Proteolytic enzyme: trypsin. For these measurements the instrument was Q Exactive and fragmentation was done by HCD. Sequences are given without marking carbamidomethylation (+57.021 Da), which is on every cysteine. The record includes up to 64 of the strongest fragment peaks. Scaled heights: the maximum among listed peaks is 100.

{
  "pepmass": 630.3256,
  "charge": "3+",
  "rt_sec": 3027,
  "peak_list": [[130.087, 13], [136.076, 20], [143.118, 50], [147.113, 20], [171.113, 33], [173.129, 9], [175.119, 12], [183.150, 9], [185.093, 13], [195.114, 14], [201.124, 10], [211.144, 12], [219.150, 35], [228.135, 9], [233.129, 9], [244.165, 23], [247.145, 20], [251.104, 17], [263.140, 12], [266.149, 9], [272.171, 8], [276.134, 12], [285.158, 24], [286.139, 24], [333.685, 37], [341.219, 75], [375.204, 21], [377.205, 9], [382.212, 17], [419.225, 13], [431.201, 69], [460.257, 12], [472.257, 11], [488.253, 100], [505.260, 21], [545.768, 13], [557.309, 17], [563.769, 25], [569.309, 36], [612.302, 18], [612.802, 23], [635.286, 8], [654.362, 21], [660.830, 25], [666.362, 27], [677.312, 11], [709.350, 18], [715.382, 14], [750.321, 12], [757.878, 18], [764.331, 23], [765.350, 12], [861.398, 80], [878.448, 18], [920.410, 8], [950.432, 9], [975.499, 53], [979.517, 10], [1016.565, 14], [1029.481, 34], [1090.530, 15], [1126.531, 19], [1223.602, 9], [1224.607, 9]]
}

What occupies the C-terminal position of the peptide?
Lysine, symbol K.

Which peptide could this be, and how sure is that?
VFQPPPPPPAPSGDGATEK
Confidence: firm, 99%

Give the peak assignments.
- y9+, 861.398
- y9++, 431.201
- b5+, 569.309
- a2+, 219.150
- y11+, 1029.481
- b6+, 666.362
- y12++, 563.769
- y14++, 660.830
- y8+, 764.331
- y13++ 13C, 612.802
- y5+, 505.260
- b3+, 375.204
- y1+, 147.113
- b2+, 247.145
- y12+, 1126.531
- y16++, 757.878
- y13++, 612.302
- y15++, 709.350
- int PPPPPA, 557.309
- int PP, 195.114
- int PS, 185.093
- y1-NH3+, 130.087
- int FQ, 276.134
- int PPPPA, 460.257
- y7+, 677.312
- b4+, 472.257
- y13+ 13C, 1224.607
- y13+, 1223.602
- int PPA, 266.149
- y3+, 377.205
Apparently also in the isolation window: GLDPYNM[Oxidation]LPPK, 2+, precursor 630.82. Ions: b2+ 171.113, y2+ 244.165, b3+ 286.139, y3+ 341.219, y6+ 715.382, y7+ 878.448, y8+ 975.499, y9+ 1090.530